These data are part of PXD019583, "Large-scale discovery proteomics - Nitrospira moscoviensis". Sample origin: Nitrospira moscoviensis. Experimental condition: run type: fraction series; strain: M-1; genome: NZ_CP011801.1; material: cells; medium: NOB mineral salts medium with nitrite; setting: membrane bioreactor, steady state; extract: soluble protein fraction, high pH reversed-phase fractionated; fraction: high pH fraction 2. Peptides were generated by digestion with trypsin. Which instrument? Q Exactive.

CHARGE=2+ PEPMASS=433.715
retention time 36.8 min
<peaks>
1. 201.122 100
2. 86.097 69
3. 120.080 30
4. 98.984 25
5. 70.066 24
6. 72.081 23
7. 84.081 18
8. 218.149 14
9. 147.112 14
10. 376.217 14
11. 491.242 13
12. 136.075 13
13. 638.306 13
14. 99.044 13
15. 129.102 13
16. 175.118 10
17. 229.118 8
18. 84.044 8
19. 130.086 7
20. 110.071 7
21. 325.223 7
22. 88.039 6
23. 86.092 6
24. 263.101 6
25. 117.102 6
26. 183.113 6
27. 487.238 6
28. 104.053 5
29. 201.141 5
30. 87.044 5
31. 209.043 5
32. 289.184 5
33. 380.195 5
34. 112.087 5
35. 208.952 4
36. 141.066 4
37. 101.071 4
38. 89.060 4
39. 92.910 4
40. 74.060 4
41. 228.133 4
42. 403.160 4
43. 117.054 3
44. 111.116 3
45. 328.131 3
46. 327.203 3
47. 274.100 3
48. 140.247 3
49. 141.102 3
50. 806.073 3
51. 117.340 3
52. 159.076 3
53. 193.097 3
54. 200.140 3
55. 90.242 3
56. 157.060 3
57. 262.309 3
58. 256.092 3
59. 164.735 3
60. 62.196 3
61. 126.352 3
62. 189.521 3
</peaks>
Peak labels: K-NH3 immonium = 84.081; L/I immonium = 86.097; a1 = 88.039; F immonium = 120.080; y1-H2O = 129.102; y1-NH3 = 130.086; SA-H2O internal = 141.066; y1 = 147.112; SA internal = 159.076; y2-H2O = 200.140; a2 = 201.122; y2 = 218.149; b2 = 229.118; DSA-H2O internal = 256.092; FD internal = 263.101; DSA internal = 274.100; y3 = 289.184; y4 = 376.217; y5 = 491.242; y6 = 638.306
Plausible peptides: {"DLFDSAAK": "99%"}
PTMs: none
Theoretical neutral mass: 865.4181 Da
Explained intensity: 57%
Bonds covered: 6 of 7
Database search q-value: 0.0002
Protein match: BFN domain-containing protein (NITMOv2_3708, A0A0K2GGL2)
Location: 152-159
Residues the ladder does not order: D1-L2